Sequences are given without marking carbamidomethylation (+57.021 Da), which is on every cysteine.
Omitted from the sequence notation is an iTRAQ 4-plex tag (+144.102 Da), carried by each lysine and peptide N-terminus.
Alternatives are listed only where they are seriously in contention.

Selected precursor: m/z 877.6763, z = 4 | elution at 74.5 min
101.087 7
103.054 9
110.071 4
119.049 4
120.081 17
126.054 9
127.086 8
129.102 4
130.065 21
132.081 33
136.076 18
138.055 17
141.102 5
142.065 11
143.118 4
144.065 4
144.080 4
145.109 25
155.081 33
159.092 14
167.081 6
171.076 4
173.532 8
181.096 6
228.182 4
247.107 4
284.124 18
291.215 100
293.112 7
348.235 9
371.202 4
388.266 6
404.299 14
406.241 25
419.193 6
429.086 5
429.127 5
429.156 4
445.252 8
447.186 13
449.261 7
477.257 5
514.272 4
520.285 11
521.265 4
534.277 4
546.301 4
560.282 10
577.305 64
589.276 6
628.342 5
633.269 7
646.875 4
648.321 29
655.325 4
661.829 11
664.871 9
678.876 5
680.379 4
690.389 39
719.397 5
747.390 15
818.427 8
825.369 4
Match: QGFGNVATNTDGKNYCGLPGEYWLGNDK - probable, 90%
PTMs: only the fixed ones
Elemental formula: C146[13C]9H231N40[15N]3O48S
Calculated mass: 3506.6890 Da
Explained intensity: 65%
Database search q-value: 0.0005
Protein's organism: Homo sapiens
Neutral mass: 3506.676 Da
Order taken from the database: Q1-F3, T8-L18, P19-W23
What each peak is:
101.087 7 ?
103.054 9 ?
110.071 4 ?
119.049 4 ?
120.081 17 immonium F
126.054 9 ?
127.086 8 internal PG-CO
129.102 4 ?
130.065 21 ?
132.081 33 ?
136.076 18 immonium Y
138.055 17 ?
141.102 5 ?
142.065 11 ?
143.118 4 ?
144.065 4 ?
144.080 4 ?
145.109 25 intact tag
155.081 33 internal PG
159.092 14 immonium W
167.081 6 ?
171.076 4 ?
173.532 8 ?
181.096 6 ?
228.182 4 ?
247.107 4 ?
284.124 18 internal PGE
291.215 100 y1+
293.112 7 internal EY
348.235 9 ?
371.202 4 ?
388.266 6 ?
404.299 14 ?
406.241 25 y2+
419.193 6 ?
429.086 5 ?
429.127 5 ?
429.156 4 ?
445.252 8 internal DGK
447.186 13 internal PGEY
449.261 7 a3+
477.257 5 b3+
514.272 4 ?
520.285 11 y3+
521.265 4 ?
534.277 4 b4+
546.301 4 internal TDGK
560.282 10 y4-NH3+
577.305 64 y4+
589.276 6 ?
628.342 5 ?
633.269 7 internal PGEYW
646.875 4 ?
648.321 29 b5+
655.325 4 ?
661.829 11 y10++
664.871 9 ?
678.876 5 ?
680.379 4 ?
690.389 39 y5+
719.397 5 a6+
747.390 15 b6+
818.427 8 b7+
825.369 4 ?

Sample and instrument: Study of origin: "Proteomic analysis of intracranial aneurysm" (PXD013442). Biological source: Homo sapiens. The sample: material: brain vessel tissue; groups in itraq mix: control and three intracranial aneurysm subgroups (pooled). Proteolytic enzyme: trypsin. The mass spectrometer used was LTQ Orbitrap, with HCD as the fragmentation method.